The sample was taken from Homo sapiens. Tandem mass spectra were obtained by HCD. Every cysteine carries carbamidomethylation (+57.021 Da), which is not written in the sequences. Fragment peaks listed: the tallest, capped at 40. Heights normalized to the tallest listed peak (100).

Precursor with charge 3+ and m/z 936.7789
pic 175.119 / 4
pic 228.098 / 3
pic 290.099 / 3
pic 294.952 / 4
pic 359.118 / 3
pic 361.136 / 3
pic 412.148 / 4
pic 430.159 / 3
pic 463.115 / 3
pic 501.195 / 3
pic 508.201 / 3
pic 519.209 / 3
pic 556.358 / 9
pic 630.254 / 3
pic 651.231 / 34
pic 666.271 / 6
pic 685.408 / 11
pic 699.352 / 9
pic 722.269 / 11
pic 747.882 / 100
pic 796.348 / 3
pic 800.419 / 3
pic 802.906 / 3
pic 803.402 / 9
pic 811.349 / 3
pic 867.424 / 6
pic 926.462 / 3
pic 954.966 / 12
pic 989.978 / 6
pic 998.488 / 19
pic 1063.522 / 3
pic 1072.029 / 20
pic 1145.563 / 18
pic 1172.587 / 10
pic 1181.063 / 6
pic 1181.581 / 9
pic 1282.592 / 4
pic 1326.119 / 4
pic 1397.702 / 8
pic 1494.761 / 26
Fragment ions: y1 at 175.119; y5 at 556.358; y6 at 685.408; y7 at 800.419; y11 at 1172.587; y13 at 1397.702; y13(2+) at 699.352; y14 at 1494.761; y14(2+) at 747.882; y17(2+) at 926.462; y18(2+) at 954.966; y19(2+) at 998.488; y20(2+) at 1072.029; y21(2+) at 1145.563; y22(2+) at 1181.063; b6 at 519.209; b7 at 666.271; y15-H2O(2+) at 802.906; y15-NH3(2+) at 803.402; y16-NH3(2+) at 867.424; y19-NH3(2+) at 989.978; y20-NH3(2+) at 1063.522; b3-H2O at 228.098; b5-H2O at 430.159; b6-H2O at 501.195; internal SSD at 290.099; internal SSDA at 361.136
Rank 1: ASSSDAFFSGTQQPPQGSVEDEGPKVR
Confidence in the match: 0.99
Molecular formula: C119H182N34O45
Calculated mass: 2807.2998 Da
Mass error: +5.4 ppm
Explained intensity: 78%
Bond coverage: 13 of 26
Protein match: NHS-like protein 2 (NHSL2, Q5HYW2)
Measured neutral mass: 2807.315 Da
Order taken from the database: A1-D5, T11-Q13, P15-Q16, G17-E20, G23-V26